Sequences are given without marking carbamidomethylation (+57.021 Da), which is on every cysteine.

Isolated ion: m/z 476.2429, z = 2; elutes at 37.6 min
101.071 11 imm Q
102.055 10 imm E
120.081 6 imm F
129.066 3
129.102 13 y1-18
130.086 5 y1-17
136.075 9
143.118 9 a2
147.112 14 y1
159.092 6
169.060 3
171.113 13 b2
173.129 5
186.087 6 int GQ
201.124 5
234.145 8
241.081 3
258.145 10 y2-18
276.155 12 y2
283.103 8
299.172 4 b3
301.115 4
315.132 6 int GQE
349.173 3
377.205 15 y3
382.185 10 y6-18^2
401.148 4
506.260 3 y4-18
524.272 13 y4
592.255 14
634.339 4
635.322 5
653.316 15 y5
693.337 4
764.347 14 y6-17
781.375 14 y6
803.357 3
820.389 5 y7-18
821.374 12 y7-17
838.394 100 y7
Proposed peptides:
#1 IGQEFTEK | 0.99
Modifications: none
Chemical formula: C42H66N10O15
Protein: FABP4 (RvY_03638-1, A0A1D1USF8)
Residues: 68-75
Species: Ramazzottius varieornatus
Stretches of unproven order: none

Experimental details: Species in the dataset: Ramazzottius varieornatus and Hypsibius exemplaris. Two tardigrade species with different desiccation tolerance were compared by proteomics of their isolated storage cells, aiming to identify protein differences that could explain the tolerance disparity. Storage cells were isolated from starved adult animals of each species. The sample: material: storage cells; treatment: starved 48 h. The digesting enzyme was trypsin. Instrument used: Orbitrap Exploris 480. Fragmentation used: HCD.